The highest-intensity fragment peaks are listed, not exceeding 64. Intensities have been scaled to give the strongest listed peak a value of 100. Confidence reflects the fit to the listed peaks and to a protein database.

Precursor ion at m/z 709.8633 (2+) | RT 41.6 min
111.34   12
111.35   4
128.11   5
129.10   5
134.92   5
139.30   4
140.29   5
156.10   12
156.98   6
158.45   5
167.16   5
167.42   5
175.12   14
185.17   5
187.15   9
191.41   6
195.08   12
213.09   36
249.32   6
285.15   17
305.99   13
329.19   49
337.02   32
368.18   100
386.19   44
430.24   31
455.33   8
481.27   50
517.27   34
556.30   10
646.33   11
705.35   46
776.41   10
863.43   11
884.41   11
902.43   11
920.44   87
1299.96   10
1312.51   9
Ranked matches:
#1 [Acetyl]-LETLGSASTSTPGR (secure, 99%)
Elemental formula: C58H99N17O24
Calculated monoisotopic mass: 1417.7049 Da
Matched intensity: 68%
Backbone bonds with an ion: 10 of 13
Species: Homo sapiens
Neutral mass: 1417.712 Da
Stretches of unproven order: S6-A7, S8-T9, P12-G13
Identified fragments:
a1 128.11
b1 156.10
y1 175.12
b2 285.15
y3 329.19
b3-H2O 368.18
b3 386.19
y4 430.24
b4-H2O 481.27
y5 517.27
b5 556.30
y7 705.35
y9 863.43
y10 920.44

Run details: Material from Homo sapiens was analysed. For digestion, trypsin was used. Tandem mass spectra were obtained by HCD.